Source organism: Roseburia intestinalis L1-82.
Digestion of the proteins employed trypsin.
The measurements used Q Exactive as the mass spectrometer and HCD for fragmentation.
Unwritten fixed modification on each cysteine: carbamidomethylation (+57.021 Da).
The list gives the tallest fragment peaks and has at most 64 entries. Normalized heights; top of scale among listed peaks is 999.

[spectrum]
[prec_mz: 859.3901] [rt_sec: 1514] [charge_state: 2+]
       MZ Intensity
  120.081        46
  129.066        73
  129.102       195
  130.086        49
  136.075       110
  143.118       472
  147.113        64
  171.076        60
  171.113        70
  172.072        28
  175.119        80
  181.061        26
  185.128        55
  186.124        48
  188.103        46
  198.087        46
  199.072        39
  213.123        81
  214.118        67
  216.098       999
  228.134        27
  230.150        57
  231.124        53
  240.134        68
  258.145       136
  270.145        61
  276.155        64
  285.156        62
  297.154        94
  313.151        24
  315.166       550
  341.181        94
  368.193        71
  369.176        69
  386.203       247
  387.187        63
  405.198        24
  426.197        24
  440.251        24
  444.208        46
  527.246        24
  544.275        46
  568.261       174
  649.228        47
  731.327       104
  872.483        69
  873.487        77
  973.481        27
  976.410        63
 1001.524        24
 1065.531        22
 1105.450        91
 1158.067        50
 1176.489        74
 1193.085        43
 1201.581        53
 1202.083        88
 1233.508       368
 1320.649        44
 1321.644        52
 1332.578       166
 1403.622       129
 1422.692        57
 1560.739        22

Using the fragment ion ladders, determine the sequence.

For the precursor at m/z 859.3901 in charge state 2+, the neutral mass is 1716.766 Da.

y ions read from the C-terminal end; the starting point is water plus a proton (19.018):
y1 147.113: +128.095 = K
y2 276.155: +129.042 = E
y3 405.198: +129.043 = E
y4 568.261: +163.063 = Y
y5 731.327: +163.066 = Y
y7 976.410: +245.083 = possibly M + N
y8 1105.450: +129.040 = E
y9 1176.489: +71.039 = A
y10 1233.508: +57.019 = G
y11 1332.578: +99.070 = V
y12 1403.622: +71.044 = A
Last y ion to whole peptide (MH+): 314.15 = possibly Q + W

The b series is read from the N-terminus and starts from a proton (1.007):
b2 216.098: +215.091 = possibly N + T, or Q + S
b3 315.166: +99.068 = V
b4 386.203: +71.037 = A

Result: (215.091 Da)VAVGAE(245.083 Da)YYEEK, incomplete where a mass is shown.

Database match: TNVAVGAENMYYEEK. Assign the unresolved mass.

Gap 215.091 -> TN (215.091)
Gap 245.083 -> NM (245.083)
Peptide mass: 1716.767 Da (calculated).

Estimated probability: 0.99
Explained peaks: {"129.066": "internal GA", "129.102": "y1-H2O", "130.086": "y1-NH3", "136.075": "imm(Y)", "143.118": "internal VA-CO", "147.113": "y1", "171.113": "internal VA", "186.124": "internal NV-CO", "188.103": "a2", "198.087": "b2-H2O", "199.072": "b2-NH3", "214.118": "internal NV", "216.098": "b2", "228.134": "internal AVG", "258.145": "y2-H2O", "276.155": "y2", "285.156": "internal NVA", "297.154": "b3-H2O", "315.166": "b3", "368.193": "b4-H2O", "369.176": "b4-NH3", "386.203": "b4", "387.187": "y3-H2O", "405.198": "y3", "568.261": "y4", "731.327": "y5", "976.410": "y7", "1105.450": "y8", "1176.489": "y9", "1233.508": "y10", "1332.578": "y11", "1403.622": "y12"}